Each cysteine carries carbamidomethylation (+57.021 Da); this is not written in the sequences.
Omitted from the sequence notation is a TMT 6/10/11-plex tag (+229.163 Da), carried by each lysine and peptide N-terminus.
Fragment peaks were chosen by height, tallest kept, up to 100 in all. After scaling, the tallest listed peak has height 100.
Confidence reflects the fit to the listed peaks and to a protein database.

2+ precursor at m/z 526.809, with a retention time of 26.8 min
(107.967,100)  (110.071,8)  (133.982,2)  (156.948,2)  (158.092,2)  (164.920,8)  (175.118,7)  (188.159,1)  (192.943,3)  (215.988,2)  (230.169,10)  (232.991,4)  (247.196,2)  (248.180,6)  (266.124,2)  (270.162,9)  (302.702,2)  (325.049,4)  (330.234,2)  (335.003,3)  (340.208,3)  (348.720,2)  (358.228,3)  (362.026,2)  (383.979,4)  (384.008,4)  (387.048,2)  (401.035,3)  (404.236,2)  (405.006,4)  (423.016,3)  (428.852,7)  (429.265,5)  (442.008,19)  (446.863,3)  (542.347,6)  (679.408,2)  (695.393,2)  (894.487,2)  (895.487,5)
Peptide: QALHQAR (confidence 0.98)
Modifications: only the fixed ones; Theoretical neutral mass: 1051.6090 Da; Intensity explained: 20%; Bond coverage: 6 of 6; Species: Mus musculus; Observed mass: 1051.603 Da; Residues the ladder does not order: none
Assigned peaks: 110.071 Imm-H, 158.092 y1-NH3, 175.118 y1, 230.169 whole tag, 330.234 a1, 340.208 b4^2+, 358.228 b1, 404.236 b5^2+, 429.265 b2, 542.347 b3, 679.408 b4, 695.393 y6

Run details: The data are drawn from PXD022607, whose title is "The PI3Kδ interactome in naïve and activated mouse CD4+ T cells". Sampled organism(s): Mus musculus. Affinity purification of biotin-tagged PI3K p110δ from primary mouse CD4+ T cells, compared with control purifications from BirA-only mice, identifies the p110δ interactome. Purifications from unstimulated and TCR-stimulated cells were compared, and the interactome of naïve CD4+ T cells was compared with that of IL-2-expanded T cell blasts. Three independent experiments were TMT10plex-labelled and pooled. Experimental condition: material: CD4+ T cell blasts; extract: streptavidin affinity purification; mixed: p110δ-AviTag vs control pull-down, unstimulated vs TCR-stimulated. Digestion: trypsin. Fragment spectra were generated by HCD and measured on Q Exactive Plus.